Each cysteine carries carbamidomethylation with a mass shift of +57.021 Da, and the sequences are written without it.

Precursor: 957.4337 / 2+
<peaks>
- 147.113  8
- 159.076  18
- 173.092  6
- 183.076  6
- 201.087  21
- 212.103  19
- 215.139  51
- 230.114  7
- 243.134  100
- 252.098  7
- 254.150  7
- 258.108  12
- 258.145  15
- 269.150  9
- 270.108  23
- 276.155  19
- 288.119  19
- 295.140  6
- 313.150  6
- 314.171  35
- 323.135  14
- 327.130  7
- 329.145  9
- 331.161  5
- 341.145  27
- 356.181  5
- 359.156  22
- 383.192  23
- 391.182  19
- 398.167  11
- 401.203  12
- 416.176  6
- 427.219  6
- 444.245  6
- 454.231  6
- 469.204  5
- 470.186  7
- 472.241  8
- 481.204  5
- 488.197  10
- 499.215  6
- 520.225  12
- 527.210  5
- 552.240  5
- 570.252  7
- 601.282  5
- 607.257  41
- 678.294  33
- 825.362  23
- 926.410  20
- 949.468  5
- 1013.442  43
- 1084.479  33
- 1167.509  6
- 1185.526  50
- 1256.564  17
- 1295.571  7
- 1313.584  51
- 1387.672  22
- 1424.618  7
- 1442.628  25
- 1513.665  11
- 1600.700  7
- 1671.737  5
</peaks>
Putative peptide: IEASAEGATASTFASEDEK (almost certain, 99%)
Formula: C79H124N20O35; Mass error: -0.5 ppm; Bond coverage: 17 of 18; Protein's organism: Aliivibrio salmonicida; Order taken from the database: I1-E2
Explained peaks: 147.113: y1 | 276.155: y2 | 391.182: y3 | 520.225: y4 | 607.257: y5 | 678.294: y6 | 825.362: y7 | 926.410: y8 | 1013.442: y9 | 1084.479: y10 | 1185.526: y11 | 1256.564: y12 | 1313.584: y13 | 1442.628: y14 | 1513.665: y15 | 1600.700: y16 | 1671.737: y17 | 243.134: b2 | 314.171: b3 | 401.203: b4 | 472.241: b5 | 601.282: b6 | 258.145: y2-H2O | 1167.509: y11-H2O | 1295.571: y13-H2O | 1424.618: y14-H2O | 383.192: b4-H2O | 454.231: b5-H2O | 215.139: a2 | 444.245: a5 | 159.076: int. AS | 173.092: int. AT | 183.076: int. EA-H2O | 201.087: int. EA | 212.103: int. ASA-H2O | 230.114: int. ASA | 258.108: int. AEG | 270.108: int. EAS-H2O | 288.119: int. EAS | 329.145: int. AEGA | 331.161: int. ATAS | 359.156: int. EASA

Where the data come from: In terms of species, the sample is from Aliivibrio salmonicida LFI1238. Sample details: strain: LFI1238; medium: minimal medium with 1% beta-chitin as sole carbon source; time: mid-exponential phase. The digest was prepared with trypsin. Fragmentation was carried out by HCD, with Q Exactive as the instrument.